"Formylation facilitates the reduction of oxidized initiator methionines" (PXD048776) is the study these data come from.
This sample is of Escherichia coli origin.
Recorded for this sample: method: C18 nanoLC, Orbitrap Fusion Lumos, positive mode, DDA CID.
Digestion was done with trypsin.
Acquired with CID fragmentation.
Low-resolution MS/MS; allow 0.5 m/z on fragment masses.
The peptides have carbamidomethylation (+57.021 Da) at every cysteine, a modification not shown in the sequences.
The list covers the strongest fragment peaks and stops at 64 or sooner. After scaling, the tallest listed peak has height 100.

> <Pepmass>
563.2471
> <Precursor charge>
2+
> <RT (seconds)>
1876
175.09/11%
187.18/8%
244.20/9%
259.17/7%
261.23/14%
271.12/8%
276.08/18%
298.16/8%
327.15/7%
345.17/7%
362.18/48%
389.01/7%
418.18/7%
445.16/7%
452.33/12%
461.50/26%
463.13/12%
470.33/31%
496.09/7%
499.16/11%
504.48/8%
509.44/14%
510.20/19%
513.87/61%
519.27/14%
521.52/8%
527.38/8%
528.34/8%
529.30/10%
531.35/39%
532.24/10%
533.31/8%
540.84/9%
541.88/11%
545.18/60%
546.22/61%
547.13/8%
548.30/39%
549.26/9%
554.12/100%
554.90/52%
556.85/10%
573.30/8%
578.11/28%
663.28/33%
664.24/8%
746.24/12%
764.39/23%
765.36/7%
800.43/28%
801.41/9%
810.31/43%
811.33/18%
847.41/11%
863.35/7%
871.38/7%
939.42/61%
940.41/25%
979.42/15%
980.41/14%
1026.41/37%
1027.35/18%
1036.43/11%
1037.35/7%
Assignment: VSEM[Oxidation]DWTNK
Reliability: very high
Alternative assignments: n/a
Chemical formula: C47H72N12O18S
Calculated mass: 1124.4808 Da
Precursor error: -1.0 ppm
Matched intensity: 55%
Bonds covered: 8 of 8
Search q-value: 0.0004
Protein: Small ribosomal subunit protein bS1 (rpsA, P0AG69)
Measured neutral mass: 1124.480 Da
Cleavage: one end was not made by the enzyme
Order taken from the database: none
Identified fragments: 187.18 b2, 244.20 y2-NH3, 261.23 y2, 298.16 b3-H2O, 345.17 y3-NH3, 362.18 y3, 445.16 b4-H2O, 463.13 b4, 470.33 y7(2+), 513.87 y8(2+), 548.30 y4, 549.26 y4 13C, 554.12 prec-H2O(2+), 578.11 b5, 663.28 y5, 664.24 y5 13C, 746.24 b6-H2O, 764.39 b6, 765.36 b6 13C, 810.31 y6, 811.33 y6 13C, 847.41 b7-H2O, 939.42 y7, 940.41 y7 13C, 979.42 b8, 1026.41 y8, 1027.35 y8 13C